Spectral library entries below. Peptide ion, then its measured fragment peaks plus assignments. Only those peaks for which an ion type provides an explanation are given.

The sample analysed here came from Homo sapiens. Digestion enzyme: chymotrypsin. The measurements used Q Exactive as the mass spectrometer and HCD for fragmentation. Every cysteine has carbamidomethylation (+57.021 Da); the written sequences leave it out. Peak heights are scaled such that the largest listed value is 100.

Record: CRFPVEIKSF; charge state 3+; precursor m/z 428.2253
  120.08; 15 = imm. F
  166.09; 4 = y_1
  169.13; 7 = internal PV-CO
  197.13; 5 = internal PV
  229.12; 5 = internal VE
  232.61; 6 = b_3++
  242.19; 7 = internal IK
  281.13; 8 = b_4++
  300.11; 5 = b_2-NH3
  317.14; 13 = b_2
  381.21; 16 = y_3
  436.21; 12 = a_3
  458.26; 5 = internal EIKS
  464.21; 100 = b_3
  494.30; 6 = y_4
  605.33; 8 = y_5-H2O
  623.34; 9 = y_5
  632.33; 4 = a_5
  660.33; 8 = b_5
Est. probability: 99%

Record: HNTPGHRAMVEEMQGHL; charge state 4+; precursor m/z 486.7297
  195.09; 24 = internal GH
  203.08; 26 = internal AM
  252.11; 56 = b_2
  269.16; 39 = y_2
  291.15; 34 = b_8+++
  326.18; 48 = y_3
  334.83; 29 = b_9+++
  353.16; 20 = b_3
  410.87; 24 = b_11+++
  436.22; 53 = b_8++
  437.21; 51 = y_4-NH3
  454.24; 32 = y_4
  501.74; 100 = b_9++
  551.27; 56 = b_10++
  585.28; 39 = y_5
  615.79; 61 = b_11++
  680.31; 35 = b_12++
  696.32; 20 = y_6-H2O
Est. probability: 99%